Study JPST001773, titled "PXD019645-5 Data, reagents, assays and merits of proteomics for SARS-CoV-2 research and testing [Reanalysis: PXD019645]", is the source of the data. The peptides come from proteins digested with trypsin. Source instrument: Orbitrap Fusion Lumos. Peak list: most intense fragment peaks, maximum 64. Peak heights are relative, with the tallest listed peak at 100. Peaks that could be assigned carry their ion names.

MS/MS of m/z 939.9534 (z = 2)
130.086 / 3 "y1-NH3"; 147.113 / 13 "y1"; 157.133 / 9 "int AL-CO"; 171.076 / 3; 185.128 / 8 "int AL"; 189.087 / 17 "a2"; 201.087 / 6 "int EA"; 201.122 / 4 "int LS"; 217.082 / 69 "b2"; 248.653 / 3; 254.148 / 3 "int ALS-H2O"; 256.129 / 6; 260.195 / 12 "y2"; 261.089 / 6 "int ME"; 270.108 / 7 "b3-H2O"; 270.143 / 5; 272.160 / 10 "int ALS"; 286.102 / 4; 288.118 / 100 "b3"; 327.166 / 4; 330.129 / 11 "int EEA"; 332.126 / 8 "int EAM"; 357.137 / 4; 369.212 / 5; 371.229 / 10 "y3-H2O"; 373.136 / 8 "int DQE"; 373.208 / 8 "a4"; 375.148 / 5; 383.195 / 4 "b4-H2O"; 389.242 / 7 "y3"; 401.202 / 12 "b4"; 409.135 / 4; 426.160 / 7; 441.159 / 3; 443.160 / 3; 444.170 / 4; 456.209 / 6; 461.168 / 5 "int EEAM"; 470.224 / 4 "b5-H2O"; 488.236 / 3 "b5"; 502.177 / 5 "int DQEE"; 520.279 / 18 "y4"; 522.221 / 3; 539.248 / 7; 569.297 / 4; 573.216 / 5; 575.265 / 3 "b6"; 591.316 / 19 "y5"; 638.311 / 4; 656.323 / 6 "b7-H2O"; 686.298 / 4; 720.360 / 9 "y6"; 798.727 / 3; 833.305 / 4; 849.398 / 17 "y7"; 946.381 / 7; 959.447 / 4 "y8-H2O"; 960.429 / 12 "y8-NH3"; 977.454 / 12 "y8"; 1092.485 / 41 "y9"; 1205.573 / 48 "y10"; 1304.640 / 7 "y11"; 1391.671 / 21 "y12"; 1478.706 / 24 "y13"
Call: SEALSSVLDQEEAMEIK, 0.99
Mods: none
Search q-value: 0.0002
Neutral mass: 1877.892 Da